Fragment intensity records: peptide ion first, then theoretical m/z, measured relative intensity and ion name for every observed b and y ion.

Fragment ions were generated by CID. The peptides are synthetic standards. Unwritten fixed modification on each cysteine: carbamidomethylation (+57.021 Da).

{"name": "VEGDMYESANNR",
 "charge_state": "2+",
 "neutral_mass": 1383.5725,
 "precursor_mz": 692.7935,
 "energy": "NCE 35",
 "ions": [[561.274,100,"y5"],[853.380,86,"y7"],[1156.469,51,"y10"],[984.420,28,"y8"],[474.242,27,"y4"],[403.205,25,"y3"],[824.313,25,"b7"],[643.259,22,"y11(2+)"],[532.207,18,"b5"],[578.738,17,"y10(2+)"],[229.118,15,"b2"],[401.167,14,"b4"],[982.382,9,"b9"],[289.162,6,"y2"],[911.345,5,"b8"],[1099.447,5,"y9"],[286.140,4,"b3"],[1096.425,4,"b10"],[1210.468,4,"b11"],[492.714,3,"y8(2+)"],[550.227,3,"y9(2+)"],[1285.511,1,"y11"]]}

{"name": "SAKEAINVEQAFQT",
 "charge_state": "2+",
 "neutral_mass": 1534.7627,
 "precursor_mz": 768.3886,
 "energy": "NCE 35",
 "ions": [[708.859,100,"b13(2+)"],[813.446,74,"b8"],[600.335,71,"b6"],[1288.653,69,"b12"],[723.331,47,"y6"],[936.442,47,"y8"],[1141.585,46,"b11"],[942.489,32,"b9"],[1070.548,30,"b10"],[714.378,25,"b7"],[594.288,19,"y5"],[644.830,19,"b12(2+)"],[724.873,14,"y13(2+)"],[822.399,13,"y7"],[487.251,12,"b5"],[689.354,11,"y12(2+)"],[1049.526,11,"y9"],[395.193,9,"y3"],[248.124,8,"y2"],[571.296,7,"b11(2+)"],[416.214,5,"b4"],[466.230,5,"y4"],[1249.606,5,"y11"],[1120.563,3,"y10"],[287.171,2,"b3"],[471.748,2,"b9(2+)"]]}

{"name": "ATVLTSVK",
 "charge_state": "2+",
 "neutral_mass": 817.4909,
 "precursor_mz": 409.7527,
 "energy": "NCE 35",
 "ions": [[646.413,100,"y6"],[547.345,51,"y5"],[173.092,31,"b2"],[434.261,25,"y4"],[323.710,17,"y6(2+)"],[385.245,11,"b4"],[374.234,9,"y7(2+)"],[333.213,7,"y3"],[272.160,6,"b3"],[486.292,4,"b5"],[147.113,3,"y1"],[672.393,2,"b7"],[747.461,2,"y7"],[246.181,1,"y2"]]}

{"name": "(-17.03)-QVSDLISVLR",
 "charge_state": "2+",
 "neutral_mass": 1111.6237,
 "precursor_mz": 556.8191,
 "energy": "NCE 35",
 "ions": [[474.303,100,"y4"],[639.335,65,"b6"],[526.251,35,"b5"],[587.388,22,"y5"],[288.203,18,"y2"],[387.271,9,"y3"],[938.519,6,"b9"],[413.167,5,"b4"],[726.367,5,"b7"],[451.769,4,"y8(2+)"],[825.435,4,"b8"],[175.119,3,"y1"],[700.472,3,"y6"],[294.197,1,"y5(2+)"]]}

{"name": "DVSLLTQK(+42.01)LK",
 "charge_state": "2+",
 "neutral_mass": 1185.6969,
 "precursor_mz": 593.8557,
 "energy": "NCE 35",
 "ions": [[659.409,100,"y5"],[772.493,70,"y6"],[486.808,58,"y8(2+)"],[528.303,46,"b5"],[1040.599,41,"b9"],[972.609,39,"y8"],[558.361,30,"y4"],[430.302,19,"y3"],[415.219,16,"b4"],[885.577,15,"y7"],[629.350,14,"b6"],[215.103,11,"b2"],[927.515,9,"b8"],[302.135,8,"b3"],[757.409,7,"b7"],[260.197,5,"y2"],[386.750,4,"y6(2+)"],[443.292,2,"y7(2+)"],[536.342,1,"y9(2+)"]]}

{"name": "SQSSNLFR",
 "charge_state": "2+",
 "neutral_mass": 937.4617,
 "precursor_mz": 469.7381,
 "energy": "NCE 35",
 "ions": [[723.378,100,"y6"],[216.098,40,"b2"],[636.346,18,"y5"],[322.187,13,"y2"],[175.119,7,"y1"],[303.130,6,"b3"],[362.193,5,"y6(2+)"],[435.271,5,"y3"],[549.314,5,"y4"],[617.289,4,"b6"],[426.222,3,"y7(2+)"],[764.357,2,"b7"]]}

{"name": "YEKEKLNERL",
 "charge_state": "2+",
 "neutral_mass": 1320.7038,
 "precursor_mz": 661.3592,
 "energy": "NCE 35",
 "ions": [[515.306,100,"y8(2+)"],[772.468,51,"y6"],[901.510,48,"y7"],[644.373,41,"y5"],[595.812,33,"b9(2+)"],[531.289,27,"y4"],[550.251,27,"b4"],[1029.605,14,"y8"],[579.828,10,"y9(2+)"],[791.430,9,"b6"],[288.203,7,"y2"],[421.208,7,"b3"],[1034.515,7,"b8"],[678.346,5,"b5"],[293.113,4,"b2"],[417.246,4,"y3"],[386.737,2,"y6(2+)"],[451.259,2,"y7(2+)"],[905.473,2,"b7"]]}

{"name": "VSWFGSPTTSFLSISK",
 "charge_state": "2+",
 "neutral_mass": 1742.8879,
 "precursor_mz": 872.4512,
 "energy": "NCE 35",
 "ions": [[1080.594,100,"y10"],[1224.647,66,"y12"],[779.401,40,"y14(2+)"],[1167.626,27,"y11"],[1371.715,23,"y13"],[1510.758,23,"b14"],[781.445,10,"y7"],[434.261,8,"y4"],[547.345,8,"y5"],[694.413,7,"y6"],[492.274,6,"y9(2+)"],[664.309,6,"b6"],[1310.642,6,"b12"],[520.255,5,"b4"],[822.917,5,"y15(2+)"],[686.361,4,"y13(2+)"],[882.493,4,"y8"],[347.229,3,"y3"],[373.187,3,"b3"],[577.277,3,"b5"],[983.541,3,"y9"],[1397.674,3,"b13"],[761.362,2,"b7"],[963.457,2,"b9"],[1050.489,2,"b10"],[1197.557,2,"b11"],[1597.790,2,"b15"]]}

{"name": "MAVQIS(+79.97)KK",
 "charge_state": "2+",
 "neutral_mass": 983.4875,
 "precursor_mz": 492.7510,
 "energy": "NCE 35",
 "ions": [[203.085,100,"b2"],[391.712,83,"y6(2+)"],[442.206,82,"y3"],[543.296,82,"b5"],[302.153,79,"b3"],[427.231,39,"y7(2+)"],[275.208,36,"y2"],[782.417,34,"y6"],[430.212,31,"b4"],[683.349,21,"y5"],[838.389,19,"b7"],[419.698,17,"b7(2+)"],[853.454,17,"y7"],[147.113,16,"y1"],[555.290,16,"y4"],[710.294,6,"b6"],[278.149,2,"y4(2+)"],[342.178,2,"y5(2+)"]]}

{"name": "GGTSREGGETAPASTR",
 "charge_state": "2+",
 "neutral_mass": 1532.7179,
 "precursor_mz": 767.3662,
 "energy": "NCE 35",
 "ions": [[531.289,100,"y5"],[1003.444,38,"b11"],[703.373,30,"y7"],[602.326,20,"y6"],[946.459,20,"y10"],[1075.501,17,"y11"],[831.359,14,"b9"],[1171.534,11,"b13"],[889.437,8,"y9"],[710.345,7,"y14(2+)"],[702.317,6,"b8"],[832.416,6,"y8"],[932.407,6,"b10"],[363.199,5,"y3"],[459.231,5,"b5"],[659.821,5,"y13(2+)"],[1258.566,5,"b14"],[1359.614,5,"b15"],[276.167,4,"y2"],[588.274,4,"b6"],[616.305,3,"y12(2+)"],[1231.603,3,"y12"],[303.130,2,"b4"],[416.712,2,"y8(2+)"],[434.236,2,"y4"],[550.752,2,"b12(2+)"],[629.787,2,"b14(2+)"],[645.295,2,"b7"],[680.310,2,"b15(2+)"],[473.733,1,"y10(2+)"],[502.226,1,"b11(2+)"],[586.271,1,"b13(2+)"],[1100.497,1,"b12"]]}

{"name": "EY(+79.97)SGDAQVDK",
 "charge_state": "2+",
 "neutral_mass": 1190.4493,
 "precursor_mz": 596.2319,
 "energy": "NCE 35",
 "ions": [[361.208,100,"y3"],[489.267,79,"y4"],[819.384,72,"y8"],[262.140,70,"y2"],[560.304,64,"y5"],[732.352,30,"y7"],[675.331,19,"y6"],[373.080,11,"b2"],[632.160,4,"b5"],[930.324,4,"b8"],[460.112,3,"b3"],[531.711,3,"y9(2+)"],[703.197,3,"b6"],[831.256,3,"b7"],[1045.351,3,"b9"],[517.133,2,"b4"]]}

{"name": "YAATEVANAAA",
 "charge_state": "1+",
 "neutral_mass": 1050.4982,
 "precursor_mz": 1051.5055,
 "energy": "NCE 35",
 "ions": [[962.458,100,"b10"],[891.421,78,"b9"],[820.384,25,"b8"],[706.341,8,"b7"],[635.304,5,"b6"],[746.368,4,"y8"],[817.405,3,"y9"],[516.278,2,"y6"],[645.320,2,"y7"]]}

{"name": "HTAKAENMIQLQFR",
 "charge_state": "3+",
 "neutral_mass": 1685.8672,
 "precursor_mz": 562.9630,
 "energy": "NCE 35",
 "ions": [[691.389,100,"y5"],[775.411,37,"y13(2+)"],[804.473,30,"y6"],[450.246,28,"y3"],[724.888,27,"y12(2+)"],[498.750,26,"b9(2+)"],[322.187,15,"y2"],[442.208,12,"b8(2+)"],[468.260,12,"y7(2+)"],[402.740,10,"y6(2+)"],[509.283,10,"b5"],[525.282,10,"y8(2+)"],[619.322,9,"b11(2+)"],[638.326,8,"b6"],[683.351,8,"b12(2+)"],[756.885,7,"b13(2+)"],[883.409,7,"b8"],[239.114,6,"b2"],[376.688,6,"b7(2+)"],[689.369,6,"y11(2+)"],[752.369,6,"b7"],[935.513,6,"y7"],[175.119,5,"y1"],[310.151,5,"b3"],[589.803,5,"y9(2+)"],[996.493,5,"b9"],[346.198,4,"y5(2+)"],[438.246,4,"b4"],[625.322,4,"y10(2+)"],[563.330,3,"y4"],[282.169,2,"y4(2+)"],[319.666,2,"b6(2+)"],[1049.556,2,"y8"]]}

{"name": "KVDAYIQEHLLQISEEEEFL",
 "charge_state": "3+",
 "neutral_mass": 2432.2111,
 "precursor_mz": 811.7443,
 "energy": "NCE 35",
 "ions": [[1078.031,100,"b18(2+)"],[776.430,36,"b13(2+)"],[1151.566,23,"b19(2+)"],[1013.510,16,"b17(2+)"],[719.888,14,"b12(2+)"],[948.989,13,"b16(2+)"],[1153.065,11,"y19(2+)"],[884.467,9,"b15(2+)"],[655.859,7,"b11(2+)"],[882.373,6,"y7"],[279.170,5,"y2"],[819.946,4,"b14(2+)"],[995.457,2,"y8"],[666.298,1,"y5"],[1123.515,1,"y9"]]}